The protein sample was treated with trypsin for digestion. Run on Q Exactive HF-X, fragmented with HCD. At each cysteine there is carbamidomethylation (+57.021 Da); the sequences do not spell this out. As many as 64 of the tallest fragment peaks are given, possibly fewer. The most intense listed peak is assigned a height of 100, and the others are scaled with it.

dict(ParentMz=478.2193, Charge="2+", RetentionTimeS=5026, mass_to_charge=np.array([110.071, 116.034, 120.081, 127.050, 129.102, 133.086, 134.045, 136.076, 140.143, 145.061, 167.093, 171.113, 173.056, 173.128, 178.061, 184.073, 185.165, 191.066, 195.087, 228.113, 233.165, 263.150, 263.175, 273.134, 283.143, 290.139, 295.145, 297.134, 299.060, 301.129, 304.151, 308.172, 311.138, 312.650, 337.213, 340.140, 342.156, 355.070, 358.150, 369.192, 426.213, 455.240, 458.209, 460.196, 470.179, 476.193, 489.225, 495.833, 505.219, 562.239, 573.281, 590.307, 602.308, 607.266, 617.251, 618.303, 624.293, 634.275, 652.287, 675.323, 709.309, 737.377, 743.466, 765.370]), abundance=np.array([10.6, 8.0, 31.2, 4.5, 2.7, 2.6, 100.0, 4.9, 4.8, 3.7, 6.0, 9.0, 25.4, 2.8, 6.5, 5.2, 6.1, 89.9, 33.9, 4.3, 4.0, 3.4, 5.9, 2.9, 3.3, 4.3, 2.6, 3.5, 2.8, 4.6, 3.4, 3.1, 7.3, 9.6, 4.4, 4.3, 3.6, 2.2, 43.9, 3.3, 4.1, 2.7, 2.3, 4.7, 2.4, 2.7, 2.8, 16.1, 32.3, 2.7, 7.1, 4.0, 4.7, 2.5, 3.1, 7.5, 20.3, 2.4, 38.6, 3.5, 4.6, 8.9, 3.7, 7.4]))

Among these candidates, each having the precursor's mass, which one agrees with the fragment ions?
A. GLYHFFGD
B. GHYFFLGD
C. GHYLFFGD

B - GHYFFLGD. Compare the matched b and y ions: 5 for A, 8 for B and 6 for C.

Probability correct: 99%
Peak assignments: y1 (134.045), y2 (191.066), y3 (304.151), b2 (195.087), b3 (358.150), b4 (505.219), b5 (652.287), b6 (765.370), y1-H2O (116.034), y2-H2O (173.056), b3-H2O (340.140), b5-H2O (634.275), a2 (167.093), a5 (624.293), a6 (737.377), int(LG) (171.113), int(HY-CO) (273.134), int(YF-CO) (283.143), int(FF) (295.145), int(HY) (301.129), int(YF) (311.138), int(YFF) (458.209), immonium H (110.071), immonium F (120.081), immonium Y (136.076)